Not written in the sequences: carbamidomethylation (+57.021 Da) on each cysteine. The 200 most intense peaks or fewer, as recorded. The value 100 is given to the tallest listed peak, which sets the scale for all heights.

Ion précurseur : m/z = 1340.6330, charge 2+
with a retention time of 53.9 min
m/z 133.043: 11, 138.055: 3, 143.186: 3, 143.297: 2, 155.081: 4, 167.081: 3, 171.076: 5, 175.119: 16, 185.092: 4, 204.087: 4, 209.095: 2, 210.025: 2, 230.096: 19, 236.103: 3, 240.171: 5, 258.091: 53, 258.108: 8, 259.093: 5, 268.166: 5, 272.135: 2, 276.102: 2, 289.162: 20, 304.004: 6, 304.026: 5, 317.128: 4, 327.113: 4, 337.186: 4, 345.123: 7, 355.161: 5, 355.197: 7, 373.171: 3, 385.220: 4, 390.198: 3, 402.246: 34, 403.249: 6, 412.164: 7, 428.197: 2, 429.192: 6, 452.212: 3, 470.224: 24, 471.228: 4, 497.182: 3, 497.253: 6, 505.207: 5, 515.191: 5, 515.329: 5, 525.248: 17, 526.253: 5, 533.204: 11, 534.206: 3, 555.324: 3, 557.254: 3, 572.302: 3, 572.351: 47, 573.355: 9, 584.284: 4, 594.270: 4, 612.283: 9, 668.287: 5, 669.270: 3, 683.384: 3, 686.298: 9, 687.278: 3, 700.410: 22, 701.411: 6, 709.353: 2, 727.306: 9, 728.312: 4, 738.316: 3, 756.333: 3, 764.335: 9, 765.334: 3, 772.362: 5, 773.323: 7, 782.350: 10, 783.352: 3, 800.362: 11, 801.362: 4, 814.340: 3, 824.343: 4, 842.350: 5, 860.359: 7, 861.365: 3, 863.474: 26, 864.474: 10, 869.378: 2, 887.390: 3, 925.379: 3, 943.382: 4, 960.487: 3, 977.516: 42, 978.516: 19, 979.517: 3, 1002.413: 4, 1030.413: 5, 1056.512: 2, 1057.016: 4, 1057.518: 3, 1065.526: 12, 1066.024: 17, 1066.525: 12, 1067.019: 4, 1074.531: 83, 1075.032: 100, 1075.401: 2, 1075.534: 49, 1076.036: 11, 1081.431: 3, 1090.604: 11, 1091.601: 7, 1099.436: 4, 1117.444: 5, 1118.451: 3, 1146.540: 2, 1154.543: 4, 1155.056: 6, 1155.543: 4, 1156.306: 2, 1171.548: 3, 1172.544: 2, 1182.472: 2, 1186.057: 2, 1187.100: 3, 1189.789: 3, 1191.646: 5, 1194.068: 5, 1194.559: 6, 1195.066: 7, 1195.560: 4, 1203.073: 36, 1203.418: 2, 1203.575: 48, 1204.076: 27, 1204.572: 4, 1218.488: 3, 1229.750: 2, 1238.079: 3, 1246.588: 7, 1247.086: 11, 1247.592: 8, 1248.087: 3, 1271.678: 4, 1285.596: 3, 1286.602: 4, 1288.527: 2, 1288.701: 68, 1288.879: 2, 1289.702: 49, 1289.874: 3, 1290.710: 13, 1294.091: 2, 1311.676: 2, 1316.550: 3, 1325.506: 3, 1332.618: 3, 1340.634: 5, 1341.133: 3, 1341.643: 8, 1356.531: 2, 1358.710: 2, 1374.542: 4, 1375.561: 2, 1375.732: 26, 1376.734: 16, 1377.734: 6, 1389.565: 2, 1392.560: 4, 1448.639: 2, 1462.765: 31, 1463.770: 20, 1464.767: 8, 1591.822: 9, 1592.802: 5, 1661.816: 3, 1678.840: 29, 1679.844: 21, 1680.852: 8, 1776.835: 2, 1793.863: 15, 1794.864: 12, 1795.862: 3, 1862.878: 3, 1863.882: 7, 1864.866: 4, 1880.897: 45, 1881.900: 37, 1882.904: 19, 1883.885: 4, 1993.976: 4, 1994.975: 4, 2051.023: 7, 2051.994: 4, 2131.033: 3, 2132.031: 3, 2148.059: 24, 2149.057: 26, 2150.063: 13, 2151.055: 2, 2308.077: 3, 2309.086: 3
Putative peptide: STSPCPGISN[Deamidated]SESSPTLNYQGILNR
ID confidence: very strong
Modified residues: deamidation on N10 | Molecular formula: C111H178N32O43S | Monoisotopic mass: 2679.2446 Da | Precursor mass error: +2.5 ppm | Matched intensity: 84% | Protein match: Transducin-like enhancer protein 6 (TLE6, Q9H808) | Location: 15-39 | Neutral mass: 2679.251 Da
Assignments: 175.119 -> y1, 289.162 -> y2, 402.246 -> y3, 515.329 -> y4, 572.351 -> y5, 700.410 -> y6, 863.474 -> y7, 977.516 -> y8, 1090.604 -> y9, 1191.646 -> y10, 1288.701 -> y11, 1375.732 -> y12, 1462.765 -> y13, 1678.840 -> y15, 1793.863 -> y16, 1880.897 -> y17, 1993.976 -> y18, 2148.059 -> y20, 1074.531 -> y20^2+, 2308.077 -> y21, 1154.543 -> y21^2+, 1203.073 -> y22^2+, 1246.588 -> y23^2+, 373.171 -> b4, 533.204 -> b5, 687.278 -> b7, 800.362 -> b8, 887.390 -> b9, 1002.413 -> b10, 1218.488 -> b12, 1392.560 -> b14, 272.135 -> y2-17, 385.220 -> y3-17, 555.324 -> y5-17, 683.384 -> y6-17, 960.487 -> y8-17, 1271.678 -> y11-17, 1358.710 -> y12-17, 1661.816 -> y15-17, 1776.835 -> y16-17, 1862.878 -> y17-18, 1863.882 -> y17-17, 2131.033 -> y20-17, 1065.526 -> y20-18^2+, 1066.024 -> y20-17^2+, 1194.068 -> y22-18^2+, 1238.079 -> y23-17^2+, 171.076 -> b2-18, 258.108 -> b3-18, 355.161 -> b4-18, 515.191 -> b5-18, 669.270 -> b7-18, 782.350 -> b8-18, 869.378 -> b9-18, 1374.542 -> b14-18, 505.207 -> a5, 772.362 -> a8, 1340.634 -> precursor^2+, 155.081 -> internal-PG, 167.081 -> internal-SP-18, 185.092 -> internal-SP, 230.096 -> internal-PC-28, 258.091 -> internal-PC, 268.166 -> internal-PGI, 327.113 -> internal-SPC-18, 345.123 -> internal-SPC, 355.197 -> internal-PGIS, 412.164 -> internal-PCPG, 428.197 -> internal-CPGI, 470.224 -> internal-PGISN[Deamidated], 525.248 -> internal-PCPGI, 557.254 -> internal-PGISN[Deamidated]S, 612.283 -> internal-PCPGIS, 133.043 -> imm. C(cam), 259.093 -> internal-PC isotope, 403.249 -> y3 isotope, 471.228 -> internal-PGISN[Deamidated] isotope, 526.253 -> internal-PCPGI isotope, 534.206 -> b5 isotope, 573.355 -> y5 isotope, 701.411 -> y6 isotope, 783.352 -> b8-18 isotope, 801.362 -> b8 isotope, 864.474 -> y7 isotope, 978.516 -> y8 isotope, 979.517 -> y8 2nd isotope, 1066.525 -> y20-17^2+ isotope, 1067.019 -> y20-17^2+ 2nd isotope, 1075.032 -> y20^2+ isotope, 1075.534 -> y20^2+ 2nd isotope, 1076.036 -> y20^2+ 3rd isotope, 1091.601 -> y9 isotope, 1203.575 -> y22^2+ isotope, 1204.076 -> y22^2+ 2nd isotope, 1204.572 -> y22^2+ 3rd isotope, 1247.086 -> y23^2+ isotope, 1247.592 -> y23^2+ 2nd isotope, 1248.087 -> y23^2+ 3rd isotope, 1289.702 -> y11 isotope, 1290.710 -> y11 2nd isotope, 1341.133 -> precursor^2+ isotope, 1341.643 -> precursor^2+ 2nd isotope, 1376.734 -> y12 isotope, 1377.734 -> y12 2nd isotope, 1463.770 -> y13 isotope, 1464.767 -> y13 2nd isotope, 1679.844 -> y15 isotope, 1680.852 -> y15 2nd isotope, 1794.864 -> y16 isotope, 1795.862 -> y16 2nd isotope, 1881.900 -> y17 isotope, 1882.904 -> y17 2nd isotope, 1994.975 -> y18 isotope, 2132.031 -> y20-17 isotope, 2149.057 -> y20 isotope, 2150.063 -> y20 2nd isotope, 2151.055 -> y20 3rd isotope, 2309.086 -> y21 isotope

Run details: Sample origin: Homo sapiens. The sample: material: oocyte (single cell); time: germinal vesicle stage; treatment: none (immature). Cleaved with trypsin. Instrument: Q Exactive HF; fragmentation: HCD.